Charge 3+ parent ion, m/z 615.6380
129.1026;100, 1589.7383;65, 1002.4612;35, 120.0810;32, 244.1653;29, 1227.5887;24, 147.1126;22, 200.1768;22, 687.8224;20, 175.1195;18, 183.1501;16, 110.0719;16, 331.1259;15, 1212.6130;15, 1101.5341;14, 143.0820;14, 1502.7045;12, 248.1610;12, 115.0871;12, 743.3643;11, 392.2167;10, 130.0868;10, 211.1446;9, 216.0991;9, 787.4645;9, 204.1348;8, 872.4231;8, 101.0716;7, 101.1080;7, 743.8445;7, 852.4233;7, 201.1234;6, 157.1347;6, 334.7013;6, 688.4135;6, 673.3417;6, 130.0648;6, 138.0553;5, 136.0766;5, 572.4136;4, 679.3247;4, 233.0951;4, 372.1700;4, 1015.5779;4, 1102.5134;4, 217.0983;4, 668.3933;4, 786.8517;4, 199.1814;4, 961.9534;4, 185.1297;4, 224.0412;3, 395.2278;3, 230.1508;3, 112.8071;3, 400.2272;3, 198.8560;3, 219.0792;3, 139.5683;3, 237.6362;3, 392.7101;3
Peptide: AALSQFNGSADDTHVRR, very high
Modified residues: none | Formula: C76H121N27O27 | Monoisotopic mass: 1843.8925 Da | Error: -0.2 ppm | Explained intensity: 38% | Backbone bonds with an ion: 8 of 16 | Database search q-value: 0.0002 | From protein: Putative pyruvate, phosphate dikinase regulatory protein (yqfL, P54470) | Residues whose order the peaks leave open: N7-D11, T13-R16
Identified fragments: {"y1": 175.1195, "y5": 668.3933, "y5 2+": 334.7013, "y6 2+": 392.2167, "y11": 1227.5887, "y12 2+": 687.8224, "y13": 1502.7045, "y14": 1589.7383, "b2": 143.0820, "y12-NH3 2+": 679.3247, "y14-NH3 2+": 786.8517, "a2": 115.0871, "int(GSA)": 216.0991, "int(GSAD)": 331.1259, "imm Q": 101.0716, "imm H": 110.0719, "imm F": 120.0810}

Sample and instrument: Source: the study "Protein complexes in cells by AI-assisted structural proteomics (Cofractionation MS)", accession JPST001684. organism=Bacillus subtilis subsp. subtilis str. 168. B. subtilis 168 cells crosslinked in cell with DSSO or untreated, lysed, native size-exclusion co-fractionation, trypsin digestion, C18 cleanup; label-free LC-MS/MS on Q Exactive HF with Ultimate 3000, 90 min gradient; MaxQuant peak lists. Sample details: strain: 168. The digesting enzyme was trypsin.